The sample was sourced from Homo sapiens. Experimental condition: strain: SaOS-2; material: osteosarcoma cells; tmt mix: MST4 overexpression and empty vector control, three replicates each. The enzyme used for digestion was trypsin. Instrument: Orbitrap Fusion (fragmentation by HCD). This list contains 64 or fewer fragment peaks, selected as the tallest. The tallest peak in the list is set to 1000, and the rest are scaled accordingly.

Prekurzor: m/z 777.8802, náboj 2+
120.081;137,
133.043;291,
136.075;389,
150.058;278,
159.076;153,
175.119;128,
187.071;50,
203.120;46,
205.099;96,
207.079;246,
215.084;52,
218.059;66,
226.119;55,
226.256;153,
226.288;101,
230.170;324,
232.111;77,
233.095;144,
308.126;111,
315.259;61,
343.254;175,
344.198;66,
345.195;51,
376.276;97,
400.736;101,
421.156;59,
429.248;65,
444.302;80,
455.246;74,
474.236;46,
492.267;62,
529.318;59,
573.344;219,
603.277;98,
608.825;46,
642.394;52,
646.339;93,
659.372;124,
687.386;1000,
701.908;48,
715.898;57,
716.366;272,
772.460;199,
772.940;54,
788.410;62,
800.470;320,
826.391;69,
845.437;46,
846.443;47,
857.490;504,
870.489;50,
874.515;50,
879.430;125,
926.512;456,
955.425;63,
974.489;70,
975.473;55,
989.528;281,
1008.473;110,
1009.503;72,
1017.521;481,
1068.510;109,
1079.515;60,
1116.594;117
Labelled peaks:
mz,ion
150.058,y1+
207.079,y2+
308.126,y3+
343.254,b1+
444.302,b2+
573.344,b3+
687.386,b4+
800.470,b5+
857.490,b6+
1017.521,b7+
1116.594,b8+
421.156,y4-H2O+
315.259,a1+
989.528,a7+
133.043,imm. C(cam)
230.170,cleaved tag
Interpretation: [TMT6plex]-ITENIGC[Carbamidomethyl]VMTGM - 99%
Modified residues: a TMT 6/10/11-plex tag on the N-terminus and carbamidomethylation on C7; Calculated mass: 1553.7455 Da; Mass error: +0.2 ppm; Matched intensity: 49%; Cleavages seen: 11 of 11; Source protein: Proteasome subunit alpha type-6 (PSMA6, P60900); Residues: 72-83; Neutral mass: 1553.746 Da